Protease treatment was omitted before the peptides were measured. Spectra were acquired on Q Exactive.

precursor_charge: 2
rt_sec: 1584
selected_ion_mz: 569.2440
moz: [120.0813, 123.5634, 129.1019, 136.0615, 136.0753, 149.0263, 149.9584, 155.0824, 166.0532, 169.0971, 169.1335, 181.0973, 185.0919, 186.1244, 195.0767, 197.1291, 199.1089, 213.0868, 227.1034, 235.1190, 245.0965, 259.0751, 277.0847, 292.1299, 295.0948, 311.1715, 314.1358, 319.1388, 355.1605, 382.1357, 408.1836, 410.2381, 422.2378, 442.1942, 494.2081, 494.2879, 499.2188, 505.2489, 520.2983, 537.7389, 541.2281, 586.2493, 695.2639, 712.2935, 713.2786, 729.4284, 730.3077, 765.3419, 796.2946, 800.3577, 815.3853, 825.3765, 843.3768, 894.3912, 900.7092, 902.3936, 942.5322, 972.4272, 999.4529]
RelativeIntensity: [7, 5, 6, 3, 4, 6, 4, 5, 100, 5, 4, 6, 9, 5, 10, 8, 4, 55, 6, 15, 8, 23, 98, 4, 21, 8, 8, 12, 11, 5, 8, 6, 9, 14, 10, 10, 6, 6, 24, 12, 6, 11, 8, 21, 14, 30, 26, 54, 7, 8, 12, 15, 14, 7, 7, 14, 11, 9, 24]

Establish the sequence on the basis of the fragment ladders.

The neutral mass calculated from the precursor m/z 569.2440 and charge 2+ is 1136.473 Da.

Start at 19.018 (water plus a proton) and follow the y series from the C-terminus:
y1 166.0532: +147.0354 = M(+15.99)
y2 295.0948: +129.0416 = E
y3 408.1836: +113.0888 = L/I
From the end of the y ladder to the whole peptide (MH+): 729.30 = an unread stretch

Stepping through the b ions from the N-terminus, beginning from a proton (1.007):
b2 185.0919: +184.0846 = a gap, perhaps P + S
b3 314.1358: +129.0439 = E
b4 442.1942: +128.0584 = Q
b5 499.2188: +57.0246 = G
b6 586.2493: +87.0305 = S
b8 730.3077: +144.0584 = a gap, perhaps G + S
b9 843.3768: +113.0691 = L/I
b10 972.4272: +129.0504 = E
Subtract the last b ion from the whole peptide (MH+, less water): 147.04 = M(+15.99)

Putting the steps together: {184.0846}EQGS{144.0584}LEM(ox). This is not a full sequence. L is written for L/I.

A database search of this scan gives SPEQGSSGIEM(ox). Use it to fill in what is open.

Gap 184.0846 -> SP (184.085)
Gap 144.0584 -> SG (144.053)
Its calculated mass is 1136.466 Da, and the precursor gives 1136.473.

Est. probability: 0.99
Fragment annotation:
166.0532,y1
185.0919,b2
199.1089,PE-CO internal
227.1034,PE internal
277.0847,y2-H2O
295.0948,y2
314.1358,b3
355.1605,PEQ internal
408.1836,y3
442.1942,b4
499.2188,b5
586.2493,b6
712.2935,b8-H2O
713.2786,b8-NH3
730.3077,b8
815.3853,a9
825.3765,b9-H2O
843.3768,b9
972.4272,b10